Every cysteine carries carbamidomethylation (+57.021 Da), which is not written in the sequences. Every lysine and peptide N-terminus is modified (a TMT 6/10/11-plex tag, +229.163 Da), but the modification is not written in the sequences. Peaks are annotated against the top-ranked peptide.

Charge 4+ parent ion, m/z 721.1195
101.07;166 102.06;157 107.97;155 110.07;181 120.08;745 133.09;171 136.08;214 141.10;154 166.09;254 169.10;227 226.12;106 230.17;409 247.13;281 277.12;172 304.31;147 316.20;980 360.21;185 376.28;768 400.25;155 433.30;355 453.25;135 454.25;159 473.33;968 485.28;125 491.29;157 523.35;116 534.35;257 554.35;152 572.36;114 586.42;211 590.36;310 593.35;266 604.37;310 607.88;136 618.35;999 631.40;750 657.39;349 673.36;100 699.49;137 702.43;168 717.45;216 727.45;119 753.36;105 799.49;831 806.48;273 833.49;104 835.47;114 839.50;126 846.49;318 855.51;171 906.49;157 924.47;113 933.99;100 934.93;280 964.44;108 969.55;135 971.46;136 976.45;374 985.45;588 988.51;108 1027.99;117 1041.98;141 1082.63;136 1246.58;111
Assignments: Imm-Q = 101.07, Imm-F = 120.08, Imm-Y = 136.08, cleaved tag = 230.17, y4++ = 316.20, y1 = 376.28, y6++ = 400.25, y2 = 433.30, y3 = 534.35, b3 = 593.35, y4 = 631.40, y5 = 702.43, y6 = 799.49, b5 = 835.47, b6 = 906.49, y15++ = 924.47, y16++ = 988.51
Peptide matches:
1) YSIQNAQAAFCFSETIPAPTGK with a sodium ion in place of a proton (+21.982 Da) (unlocalised): 40%
2) something else: 60%

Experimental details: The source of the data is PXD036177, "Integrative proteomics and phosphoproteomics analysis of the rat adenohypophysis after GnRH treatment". The sample was sourced from Rattus norvegicus. Digested with trypsin. The instrument in this experiment was Q Exactive HF; ions were fragmented by HCD.